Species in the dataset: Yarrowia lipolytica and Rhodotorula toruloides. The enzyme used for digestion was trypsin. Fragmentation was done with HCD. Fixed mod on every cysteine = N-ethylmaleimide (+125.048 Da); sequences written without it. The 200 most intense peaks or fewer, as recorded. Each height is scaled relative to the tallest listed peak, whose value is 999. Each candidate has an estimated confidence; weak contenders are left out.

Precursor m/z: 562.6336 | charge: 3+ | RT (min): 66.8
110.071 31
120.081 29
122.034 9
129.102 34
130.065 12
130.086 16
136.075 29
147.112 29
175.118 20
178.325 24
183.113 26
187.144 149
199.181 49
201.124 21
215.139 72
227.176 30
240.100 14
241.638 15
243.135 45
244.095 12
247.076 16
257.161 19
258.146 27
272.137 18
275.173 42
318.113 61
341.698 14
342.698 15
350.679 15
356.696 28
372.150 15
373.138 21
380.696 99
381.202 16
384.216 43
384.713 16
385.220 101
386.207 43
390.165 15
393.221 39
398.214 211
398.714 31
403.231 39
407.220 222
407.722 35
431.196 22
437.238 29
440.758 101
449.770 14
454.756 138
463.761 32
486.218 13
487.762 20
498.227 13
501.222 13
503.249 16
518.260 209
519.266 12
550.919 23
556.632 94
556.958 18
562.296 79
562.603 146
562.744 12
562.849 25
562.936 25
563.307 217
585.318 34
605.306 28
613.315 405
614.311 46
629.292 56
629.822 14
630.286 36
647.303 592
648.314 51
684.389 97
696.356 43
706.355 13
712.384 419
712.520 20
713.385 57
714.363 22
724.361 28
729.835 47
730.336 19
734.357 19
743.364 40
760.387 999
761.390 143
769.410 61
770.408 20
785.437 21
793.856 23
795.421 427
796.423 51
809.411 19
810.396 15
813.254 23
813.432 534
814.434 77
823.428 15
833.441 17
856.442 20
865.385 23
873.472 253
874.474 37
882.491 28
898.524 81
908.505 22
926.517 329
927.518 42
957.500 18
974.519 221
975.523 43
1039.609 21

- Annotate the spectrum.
  760.387 -> y6; 647.303 -> y5; 813.432 -> b7; 795.421 -> b7-H2O; 712.384 -> b6; 613.315 -> b5; 926.517 -> b8; 873.472 -> y7; 407.220 -> b7 2+; 974.519 -> y8; 398.214 -> b7-H2O 2+; 518.260 -> y4; 187.144 -> int. TI-CO; 761.390 -> y6 M+1; 454.756 -> b8-H2O 2+; 385.220 -> b3; 380.696 -> y6 2+; 684.389 -> a6; 556.632 -> precursor-H2O 3+; 898.524 -> a8; 814.434 -> b7 M+1; 215.139 -> int. TI; 713.385 -> b6 M+1; 629.292 -> y5-H2O; 796.423 -> b7-H2O M+1; 199.181 -> int. II-CO; 243.135 -> int. IE; 386.207 -> y3-NH3; 975.523 -> y8 M+1; 927.518 -> b8 M+1; 275.173 -> y2; 743.364 -> y6-NH3; 403.231 -> y3; 874.474 -> y7 M+1; 407.722 -> b7 2+ M+1; 585.318 -> a5; 129.102 -> y1-H2O; 463.761 -> b8 2+; 398.714 -> b7-H2O 2+ M+1; 227.176 -> int. II; 147.112 -> y1; 437.238 -> y7 2+; 356.696 -> b6 2+; 258.146 -> y2-NH3; 183.113 -> int. VT-H2O; 908.505 -> b8-H2O; 1039.609 -> b9; 201.124 -> int. VT; 373.138 -> int. EDQ; 785.437 -> a7; 487.762 -> y8 2+; 856.442 -> y7-NH3; 257.161 -> y2-H2O; 272.137 -> b2; 957.500 -> y8-NH3; 556.958 -> precursor-NH3 3+; 381.202 -> y6 2+ M+1; 130.086 -> y1-NH3; 241.638 -> b4 2+; 486.218 -> int. IEDQ; 519.266 -> y4 M+1; 244.095 -> int. DQ

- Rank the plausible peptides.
  DRLPMVTIIEDQQK
Est. probability: 99%
Alternative assignments: -

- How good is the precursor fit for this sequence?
  Using the theoretical m/z of 562.6345, one obtains an error of -1.7 ppm.

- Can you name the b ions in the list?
  b2, b3, b4, b5, b6, b7, b8 and b9.